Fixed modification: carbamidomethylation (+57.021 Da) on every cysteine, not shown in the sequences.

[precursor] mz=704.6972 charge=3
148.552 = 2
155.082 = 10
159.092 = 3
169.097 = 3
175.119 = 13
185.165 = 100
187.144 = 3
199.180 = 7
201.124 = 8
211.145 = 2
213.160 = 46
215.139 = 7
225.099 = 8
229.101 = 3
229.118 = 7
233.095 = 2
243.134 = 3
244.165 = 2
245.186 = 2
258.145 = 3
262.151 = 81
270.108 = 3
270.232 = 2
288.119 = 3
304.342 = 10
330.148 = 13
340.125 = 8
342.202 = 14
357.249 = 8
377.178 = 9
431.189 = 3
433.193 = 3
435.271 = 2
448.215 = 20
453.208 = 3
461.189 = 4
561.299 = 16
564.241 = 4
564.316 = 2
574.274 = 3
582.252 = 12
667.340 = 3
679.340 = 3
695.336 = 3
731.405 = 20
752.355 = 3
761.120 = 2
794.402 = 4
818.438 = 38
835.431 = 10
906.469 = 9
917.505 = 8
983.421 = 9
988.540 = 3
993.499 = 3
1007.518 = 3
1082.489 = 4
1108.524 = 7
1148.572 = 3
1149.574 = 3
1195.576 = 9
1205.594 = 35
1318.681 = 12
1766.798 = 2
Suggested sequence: IVEIDSHIGCAVSGLIADSR
Match confidence: 99%
PTMs: only the fixed ones
Calculated mass: 2111.0681 Da
Intensity explained: 74%
Bonds covered: 14 of 19
Observed mass: 2111.070 Da
Order taken from the database: I1-V2, I4-H7, G14-L15
Explained peaks:
148.552 = 2 (?)
155.082 = 10 (?)
159.092 = 3 (?)
169.097 = 3 (?)
175.119 = 13 (y1)
185.165 = 100 (a2)
187.144 = 3 (?)
199.180 = 7 (?)
201.124 = 8 (VE-CO internal)
211.145 = 2 (?)
213.160 = 46 (b2)
215.139 = 7 (EI-CO internal)
225.099 = 8 (SH internal)
229.101 = 3 (?)
229.118 = 7 (VE internal)
233.095 = 2 (?)
243.134 = 3 (EI internal)
244.165 = 2 (?)
245.186 = 2 (?)
258.145 = 3 (AVS internal)
262.151 = 81 (y2)
270.108 = 3 (?)
270.232 = 2 (?)
288.119 = 3 (?)
304.342 = 10 (?)
330.148 = 13 (?)
340.125 = 8 (DSH internal)
342.202 = 14 (b3)
357.249 = 8 (?)
377.178 = 9 (y3)
431.189 = 3 (y4-NH3)
433.193 = 3 (?)
435.271 = 2 (?)
448.215 = 20 (y4)
453.208 = 3 (IDSH internal)
461.189 = 4 (?)
561.299 = 16 (y5)
564.241 = 4 (?)
564.316 = 2 (?)
574.274 = 3 (?)
582.252 = 12 (?)
667.340 = 3 (?)
679.340 = 3 (?)
695.336 = 3 (?)
731.405 = 20 (y7)
752.355 = 3 (?)
761.120 = 2 (?)
794.402 = 4 (b7)
818.438 = 38 (y8)
835.431 = 10 (?)
906.469 = 9 (?)
917.505 = 8 (y9)
983.421 = 9 (?)
988.540 = 3 (y10)
993.499 = 3 (?)
1007.518 = 3 (?)
1082.489 = 4 (?)
1108.524 = 7 (?)
1148.572 = 3 (y11)
1149.574 = 3 (y11 isotope)
1195.576 = 9 (b11)
1205.594 = 35 (y12)
1318.681 = 12 (y13)
1766.798 = 2 (?)
Further peaks fit a co-eluting peptide: GPFDSAGVDEFLR/2 at m/z 705.34, with b2 (155.082), y3 (435.271), y4 (564.316), y5 (679.340), y7 (835.431), y8 (906.469), y9 (993.499), y10 (1108.524)

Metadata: For digestion, trypsin was used. Measured on Q Exactive.